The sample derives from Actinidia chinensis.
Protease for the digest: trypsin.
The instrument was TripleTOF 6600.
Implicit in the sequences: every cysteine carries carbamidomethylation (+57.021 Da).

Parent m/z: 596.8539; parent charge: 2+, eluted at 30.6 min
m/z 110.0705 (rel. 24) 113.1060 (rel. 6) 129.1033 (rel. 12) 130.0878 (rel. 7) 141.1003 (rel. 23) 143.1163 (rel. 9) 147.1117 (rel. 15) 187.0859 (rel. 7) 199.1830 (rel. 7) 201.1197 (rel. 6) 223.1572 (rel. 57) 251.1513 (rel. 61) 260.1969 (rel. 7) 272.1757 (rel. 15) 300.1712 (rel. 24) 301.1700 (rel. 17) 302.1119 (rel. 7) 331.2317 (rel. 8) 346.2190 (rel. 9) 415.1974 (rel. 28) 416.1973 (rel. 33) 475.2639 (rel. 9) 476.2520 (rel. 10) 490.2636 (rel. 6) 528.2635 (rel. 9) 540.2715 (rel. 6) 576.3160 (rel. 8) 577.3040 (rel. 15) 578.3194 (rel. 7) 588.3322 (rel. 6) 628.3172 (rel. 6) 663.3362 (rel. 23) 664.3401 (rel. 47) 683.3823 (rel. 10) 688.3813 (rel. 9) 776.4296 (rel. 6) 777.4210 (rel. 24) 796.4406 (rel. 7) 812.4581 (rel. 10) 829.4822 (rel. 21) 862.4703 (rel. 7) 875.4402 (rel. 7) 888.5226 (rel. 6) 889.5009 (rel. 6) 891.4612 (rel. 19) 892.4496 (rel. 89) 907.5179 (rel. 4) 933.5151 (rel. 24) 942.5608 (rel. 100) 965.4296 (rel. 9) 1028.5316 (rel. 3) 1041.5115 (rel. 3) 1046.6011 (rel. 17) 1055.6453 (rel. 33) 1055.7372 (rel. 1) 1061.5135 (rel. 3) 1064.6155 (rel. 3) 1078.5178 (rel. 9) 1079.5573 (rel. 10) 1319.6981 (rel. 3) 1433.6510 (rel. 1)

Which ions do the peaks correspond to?
110.0705 immonium H, 129.1033 y1-H2O+, 130.0878 y1-NH3+, 147.1117 y1+, 223.1572 a2+, 251.1513 b2+, 260.1969 y2+, 331.2317 y3+, 346.2190 b3-H2O+, 475.2639 b4-NH3+, 588.3322 parent-NH3++, 812.4581 y7-NH3+, 829.4822 y7+, 862.4703 b7+, 933.5151 b8+, 942.5608 y8+, 1046.6011 b9+, 1055.6453 y9+

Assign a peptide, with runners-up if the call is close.
HILQQLEALK 99%

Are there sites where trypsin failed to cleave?
Missed sites: 0.

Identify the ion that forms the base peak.
m/z 942.5608 = y8+; the last 8 residues (LQQLEALK), charge 1+.